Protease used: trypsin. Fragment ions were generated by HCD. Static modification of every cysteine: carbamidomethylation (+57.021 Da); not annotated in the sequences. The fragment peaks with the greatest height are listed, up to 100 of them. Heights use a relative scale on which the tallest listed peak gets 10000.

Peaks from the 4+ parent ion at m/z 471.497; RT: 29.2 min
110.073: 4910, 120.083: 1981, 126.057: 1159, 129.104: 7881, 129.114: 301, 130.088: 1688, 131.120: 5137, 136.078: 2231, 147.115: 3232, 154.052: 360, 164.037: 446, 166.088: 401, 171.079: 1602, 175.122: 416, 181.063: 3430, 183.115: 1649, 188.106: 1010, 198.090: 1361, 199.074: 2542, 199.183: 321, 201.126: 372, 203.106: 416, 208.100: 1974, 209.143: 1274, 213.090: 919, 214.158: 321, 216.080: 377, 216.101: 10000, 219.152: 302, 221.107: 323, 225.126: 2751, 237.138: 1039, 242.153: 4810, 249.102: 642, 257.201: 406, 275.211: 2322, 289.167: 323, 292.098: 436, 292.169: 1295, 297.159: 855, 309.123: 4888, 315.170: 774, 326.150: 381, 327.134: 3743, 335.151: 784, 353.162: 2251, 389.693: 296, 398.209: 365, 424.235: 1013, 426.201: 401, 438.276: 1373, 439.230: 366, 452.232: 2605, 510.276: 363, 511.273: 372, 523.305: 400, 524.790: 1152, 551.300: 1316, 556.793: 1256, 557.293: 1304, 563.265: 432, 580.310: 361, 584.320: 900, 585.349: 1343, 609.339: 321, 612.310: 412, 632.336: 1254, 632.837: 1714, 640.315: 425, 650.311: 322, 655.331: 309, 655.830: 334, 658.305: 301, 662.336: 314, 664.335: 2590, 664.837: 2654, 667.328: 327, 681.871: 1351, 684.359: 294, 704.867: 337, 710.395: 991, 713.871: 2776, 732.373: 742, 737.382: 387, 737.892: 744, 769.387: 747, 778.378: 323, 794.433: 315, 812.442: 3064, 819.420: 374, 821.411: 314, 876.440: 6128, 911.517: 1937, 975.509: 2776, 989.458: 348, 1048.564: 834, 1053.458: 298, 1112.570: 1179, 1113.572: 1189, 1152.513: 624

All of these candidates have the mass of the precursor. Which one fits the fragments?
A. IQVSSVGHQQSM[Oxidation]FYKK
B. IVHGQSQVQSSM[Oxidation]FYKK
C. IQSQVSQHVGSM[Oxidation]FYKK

IQSQVSQHVGSM[Oxidation]FYKK (C). Ion matches (b and y): 8 for A, 6 for B and 12 for C.

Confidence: 99%
Ion assignments: H immonium = 110.073, F immonium = 120.083, y1-18 = 129.104, y1-17 = 130.088, Y immonium = 136.078, y1 = 147.115, a2 = 214.158, b2-17 = 225.126, b2 = 242.153, y2-18 = 257.201, y2 = 275.211, int(GSM[Oxidation]) = 292.098, int(SQV-18) = 297.159, int(SQV) = 315.170, int(SQH-18) = 335.151, int(SQH) = 353.162, y3 = 438.276, int(VSQH) = 452.232, y9-64^2+ = 524.790, y9^2+ = 556.793, y9^2+ M+1 = 557.293, y4 = 585.349, y10-17^2+ = 612.310, y11-64^2+ = 632.336, y11-64^2+ M+1 = 632.837, y11-18^2+ = 655.331, y11-18^2+ M+1 = 655.830, y11^2+ = 664.335, y11^2+ M+1 = 664.837, y12-64^2+ = 681.871, y12-18^2+ = 704.867, y12^2+ = 713.871, y13-17^2+ = 769.387, y7-64 = 812.442, y6 = 819.420, y14^2+ = 821.411, y7 = 876.440, y8 = 975.509, y9 = 1112.570, y9 M+1 = 1113.572